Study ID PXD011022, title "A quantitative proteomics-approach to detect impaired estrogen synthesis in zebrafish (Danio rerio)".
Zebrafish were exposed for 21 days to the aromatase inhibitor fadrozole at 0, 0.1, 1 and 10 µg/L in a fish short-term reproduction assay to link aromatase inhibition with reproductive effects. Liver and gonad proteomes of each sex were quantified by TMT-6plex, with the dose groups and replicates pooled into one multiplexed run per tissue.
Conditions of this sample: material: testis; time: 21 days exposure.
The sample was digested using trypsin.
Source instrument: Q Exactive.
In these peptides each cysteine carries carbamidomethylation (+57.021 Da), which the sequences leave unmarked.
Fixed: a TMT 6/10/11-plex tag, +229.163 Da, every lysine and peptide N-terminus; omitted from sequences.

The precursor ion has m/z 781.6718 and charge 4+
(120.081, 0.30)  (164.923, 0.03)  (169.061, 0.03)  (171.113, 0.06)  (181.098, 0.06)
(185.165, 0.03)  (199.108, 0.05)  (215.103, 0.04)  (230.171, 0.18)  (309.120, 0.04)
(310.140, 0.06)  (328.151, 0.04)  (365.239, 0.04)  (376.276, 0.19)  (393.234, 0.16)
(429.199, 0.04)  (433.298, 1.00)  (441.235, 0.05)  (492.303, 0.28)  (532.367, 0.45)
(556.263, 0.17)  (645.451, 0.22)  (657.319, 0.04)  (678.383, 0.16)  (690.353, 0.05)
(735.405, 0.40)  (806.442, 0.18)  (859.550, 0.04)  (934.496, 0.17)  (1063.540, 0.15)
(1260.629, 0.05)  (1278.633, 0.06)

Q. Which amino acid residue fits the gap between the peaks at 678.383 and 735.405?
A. Difference 57.022, in line with glycine (G) (residue mass 57.021).

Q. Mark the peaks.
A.
376.276	y1 +K
433.298	y2 +G
532.367	y3 +V
645.451	y4 +L
859.550	y6 +DV
393.234	b1 +Y
492.303	b2 +V
678.383	b3 +W
735.405	b4 +G
806.442	b5 +A
934.496	b6 +Q
1063.540	b7 +E
1278.633	b10 +GGT
1260.629	b10-H2O
365.239	a1
171.113	internal TP-CO
181.098	internal TP-H2O
199.108	internal TP
215.103	internal DV
310.140	internal PTE-H2O
328.151	internal PTE
429.199	internal TPTE
441.235	internal PTEI
556.263	internal PTEID
120.081	immonium F
230.171	whole tag

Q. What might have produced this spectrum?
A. YVWGAQEGGTFANITPTEIDVLVGK - almost certain

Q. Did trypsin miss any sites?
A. Zero.

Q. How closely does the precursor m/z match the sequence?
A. The computed m/z is 781.6746; the error is therefore -3.6 ppm.